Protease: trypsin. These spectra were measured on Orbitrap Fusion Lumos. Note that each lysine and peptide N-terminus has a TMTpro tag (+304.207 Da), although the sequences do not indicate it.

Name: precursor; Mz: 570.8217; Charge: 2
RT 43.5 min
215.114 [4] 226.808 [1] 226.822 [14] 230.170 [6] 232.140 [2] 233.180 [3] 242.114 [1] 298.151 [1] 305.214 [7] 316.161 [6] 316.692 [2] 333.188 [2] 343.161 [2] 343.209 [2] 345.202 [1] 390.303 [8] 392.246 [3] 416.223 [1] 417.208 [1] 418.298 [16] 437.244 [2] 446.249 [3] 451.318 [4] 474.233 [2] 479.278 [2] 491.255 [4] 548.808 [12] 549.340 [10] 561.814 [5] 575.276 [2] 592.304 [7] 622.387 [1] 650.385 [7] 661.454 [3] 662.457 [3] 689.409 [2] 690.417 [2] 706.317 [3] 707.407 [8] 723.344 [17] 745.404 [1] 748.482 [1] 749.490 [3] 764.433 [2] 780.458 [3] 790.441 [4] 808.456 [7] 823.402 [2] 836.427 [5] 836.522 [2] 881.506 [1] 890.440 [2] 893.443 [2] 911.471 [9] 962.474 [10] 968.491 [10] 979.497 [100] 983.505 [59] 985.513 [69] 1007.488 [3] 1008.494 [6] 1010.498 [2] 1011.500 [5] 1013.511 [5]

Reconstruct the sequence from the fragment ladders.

Converting the precursor at m/z 570.8217 (2+) to neutral mass gives 1139.629 Da.

With water plus a proton (19.018) as the starting point, the y ladder from the C-terminus reads:
y2 232.140: +213.122 = a gap consistent with G + R, or N + V
y3 333.188: +101.048 = T
y5 491.255: +158.067 = a gap consistent with A + S, or G + T
y6 592.304: +101.049 = T
y7 723.344: +131.040 = M
How far from the last y ion to MH+? 417.29 = L/I with the terminal +304.21

b-ion ladder, read starting at the N-terminus, from a single proton (1.007):
b1 418.298: +417.291 = L/I with the terminal +304.21
b2 549.340: +131.042 = M
b3 650.385: +101.045 = T
b4 707.407: +57.022 = G
b5 808.456: +101.049 = T
MH+ - H2O - last b ion: 314.17 = a gap (residues unknown)

These steps get as far as LMTGTT[213.122], leaving the gaps open. L is written for L/I.

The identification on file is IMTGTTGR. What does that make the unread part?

The gap of 213.122 is GR, calculated 213.123.
Its calculated mass is 1139.629 Da, and the precursor gives 1139.629.

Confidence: near certain, 99%
Marked peaks: {"y2": 232.140, "y3": 333.188, "y5": 491.255, "y6": 592.304, "y7": 723.344, "b1": 418.298, "b2": 549.340, "b3": 650.385, "b4": 707.407, "b5": 808.456, "y2-NH3": 215.114, "y3-NH3": 316.161, "y4-H2O": 416.223, "y4-NH3": 417.208, "y5-NH3": 474.233, "y6-NH3": 575.276, "y7-NH3": 706.317, "b5-H2O": 790.441, "a1": 390.303, "a3": 622.387, "a5": 780.458, "precursor-H2O++": 561.814, "tag ion": 305.214}